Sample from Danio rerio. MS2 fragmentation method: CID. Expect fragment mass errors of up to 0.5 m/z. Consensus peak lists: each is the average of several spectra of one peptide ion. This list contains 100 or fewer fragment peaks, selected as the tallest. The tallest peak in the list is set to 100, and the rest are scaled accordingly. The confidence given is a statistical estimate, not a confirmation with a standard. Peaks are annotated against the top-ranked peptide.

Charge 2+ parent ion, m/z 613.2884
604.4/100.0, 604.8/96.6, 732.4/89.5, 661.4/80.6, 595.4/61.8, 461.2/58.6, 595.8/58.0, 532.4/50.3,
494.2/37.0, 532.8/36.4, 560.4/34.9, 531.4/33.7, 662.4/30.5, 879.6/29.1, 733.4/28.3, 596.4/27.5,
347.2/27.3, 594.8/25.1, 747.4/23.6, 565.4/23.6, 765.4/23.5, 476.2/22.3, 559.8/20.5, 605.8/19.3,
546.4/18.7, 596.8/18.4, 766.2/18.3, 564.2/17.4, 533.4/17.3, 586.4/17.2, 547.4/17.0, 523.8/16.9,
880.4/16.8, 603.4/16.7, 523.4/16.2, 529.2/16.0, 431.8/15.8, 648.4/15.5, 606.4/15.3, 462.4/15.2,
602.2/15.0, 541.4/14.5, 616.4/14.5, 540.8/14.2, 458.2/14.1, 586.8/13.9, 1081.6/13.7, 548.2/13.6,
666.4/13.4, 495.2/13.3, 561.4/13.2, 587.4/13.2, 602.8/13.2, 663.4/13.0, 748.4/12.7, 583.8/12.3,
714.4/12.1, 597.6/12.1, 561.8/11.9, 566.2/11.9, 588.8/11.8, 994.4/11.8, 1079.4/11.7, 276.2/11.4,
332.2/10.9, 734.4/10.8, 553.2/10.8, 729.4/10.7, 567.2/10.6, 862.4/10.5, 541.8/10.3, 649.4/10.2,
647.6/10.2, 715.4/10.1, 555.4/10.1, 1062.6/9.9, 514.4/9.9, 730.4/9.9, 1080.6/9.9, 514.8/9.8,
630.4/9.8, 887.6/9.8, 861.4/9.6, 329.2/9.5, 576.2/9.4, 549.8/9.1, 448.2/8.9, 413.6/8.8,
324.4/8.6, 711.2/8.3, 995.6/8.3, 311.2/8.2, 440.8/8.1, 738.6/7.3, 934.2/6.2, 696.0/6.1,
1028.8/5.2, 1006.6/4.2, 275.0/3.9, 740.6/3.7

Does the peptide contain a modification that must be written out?
No reportable modification.

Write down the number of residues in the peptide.
The peptide is 12 residues long.

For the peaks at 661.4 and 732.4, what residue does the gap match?
That is a gap of 71.0, so it matches alanine (A) (residue mass 71.0).

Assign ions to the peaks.
604.4: parent-H2O++, 732.4: y7, 661.4: y6, 461.2: y4, 494.2: b5, 560.4: y5, 662.4: y6 M+1, 879.6: y8, 733.4: y7 M+1, 347.2: b4 or y3, 747.4: b8-H2O, 765.4: b8, 476.2: b5-H2O, 880.4: y8 M+1, 462.4: y4 M+1, 1081.6: y10, 666.4: b7, 495.2: b5 M+1, 561.4: y5 M+1, 748.4: b8-H2O M+1, 714.4: y7-H2O, 276.2: y2, 861.4: b9-H2O, 329.2: b4-H2O or y3-H2O

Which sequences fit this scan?
  GSSDFATVNAEK, probability 99%

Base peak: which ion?
The peak at m/z 604.4 is parent-H2O++: the whole peptide after loss of water.

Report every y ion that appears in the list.
y2, y4, y5, y6, y7, y8 and y10.

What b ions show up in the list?
b5, b7 and b8.

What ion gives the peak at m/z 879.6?
The identity of the m/z 879.6 peak is y8: the last 8 residues (FATVNAEK), charge 1+.